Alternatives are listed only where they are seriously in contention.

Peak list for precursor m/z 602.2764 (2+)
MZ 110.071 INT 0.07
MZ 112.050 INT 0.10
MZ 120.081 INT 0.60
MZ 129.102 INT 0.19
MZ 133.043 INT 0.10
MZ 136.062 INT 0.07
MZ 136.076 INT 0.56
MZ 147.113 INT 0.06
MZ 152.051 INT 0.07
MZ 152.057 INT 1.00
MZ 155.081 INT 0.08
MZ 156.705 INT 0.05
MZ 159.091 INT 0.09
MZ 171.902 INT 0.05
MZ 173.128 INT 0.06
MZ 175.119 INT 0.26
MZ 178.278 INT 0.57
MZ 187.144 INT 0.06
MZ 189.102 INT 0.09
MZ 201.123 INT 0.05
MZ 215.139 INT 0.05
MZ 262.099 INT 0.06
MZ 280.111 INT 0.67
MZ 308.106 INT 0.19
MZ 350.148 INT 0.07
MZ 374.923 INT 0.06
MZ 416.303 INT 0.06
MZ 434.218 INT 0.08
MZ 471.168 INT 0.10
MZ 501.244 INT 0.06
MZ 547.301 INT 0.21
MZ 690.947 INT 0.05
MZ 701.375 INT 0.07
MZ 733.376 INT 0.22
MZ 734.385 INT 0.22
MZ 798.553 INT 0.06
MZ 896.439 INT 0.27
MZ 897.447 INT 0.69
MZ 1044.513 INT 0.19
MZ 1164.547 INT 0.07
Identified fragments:
m/z 175.119: y1
m/z 434.218: y3
m/z 547.301: y4
m/z 733.376: y5
m/z 896.439: y6
m/z 308.106: b2
m/z 471.168: b3
m/z 133.043: a1
m/z 280.111: a2
m/z 350.148: internal YW
m/z 120.081: Imm-F
m/z 136.076: Imm-Y
m/z 159.091: Imm-W
Best candidate: C[Carbamidomethyl]FYWLMQR
Conf.: firm, 99%
Not ruled out: -
Modifications: carbamidomethylation on C1; Formula: C56H78N14O12S2; Monoisotopic mass: 1202.5365 Da; Error: +1.4 ppm; Bond coverage: 5 of 7; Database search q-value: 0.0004; Protein match: Actin-related protein 8 (Actr8, Q8R2S9); Protein positions: 317-324; Species: Mus musculus

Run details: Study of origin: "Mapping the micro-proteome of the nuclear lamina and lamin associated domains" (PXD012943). The specimen is from Mus musculus. For digestion, trypsin was used. Tandem mass spectra were obtained on LTQ Orbitrap by means of HCD fragmentation.